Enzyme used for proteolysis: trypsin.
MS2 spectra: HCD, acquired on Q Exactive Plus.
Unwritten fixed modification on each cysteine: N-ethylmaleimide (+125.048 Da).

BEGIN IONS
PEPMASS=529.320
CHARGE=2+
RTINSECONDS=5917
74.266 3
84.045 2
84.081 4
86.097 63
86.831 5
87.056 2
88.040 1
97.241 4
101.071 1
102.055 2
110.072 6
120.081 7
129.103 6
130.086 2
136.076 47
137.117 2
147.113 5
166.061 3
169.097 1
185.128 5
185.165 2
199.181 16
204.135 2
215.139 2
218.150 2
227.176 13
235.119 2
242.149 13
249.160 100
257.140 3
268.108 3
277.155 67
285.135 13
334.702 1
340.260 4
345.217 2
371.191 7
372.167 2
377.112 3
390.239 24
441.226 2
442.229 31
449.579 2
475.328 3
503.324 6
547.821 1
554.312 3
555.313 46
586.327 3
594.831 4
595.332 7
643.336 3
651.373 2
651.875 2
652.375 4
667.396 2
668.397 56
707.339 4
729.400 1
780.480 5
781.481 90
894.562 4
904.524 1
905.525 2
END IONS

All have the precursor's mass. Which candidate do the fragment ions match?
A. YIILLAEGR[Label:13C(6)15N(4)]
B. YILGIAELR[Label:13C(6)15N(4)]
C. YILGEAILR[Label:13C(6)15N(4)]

A, sequence YIILLAEGR[Label:13C(6)15N(4)].

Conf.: very high
Assignments: 185.128 y1; 242.149 y2; 371.191 y3; 442.229 y4; 555.313 y5; 668.397 y6; 334.702 y6++; 781.481 y7; 894.562 y8; 277.155 b2; 390.239 b3; 503.324 b4; 651.373 y6-NH3; 249.160 a2; 475.328 a4; 199.181 int. II-CO; 227.176 int. II; 340.260 int. IIL; 84.045 immonium E-H2O; 86.097 immonium L/I; 102.055 immonium E; 136.076 immonium Y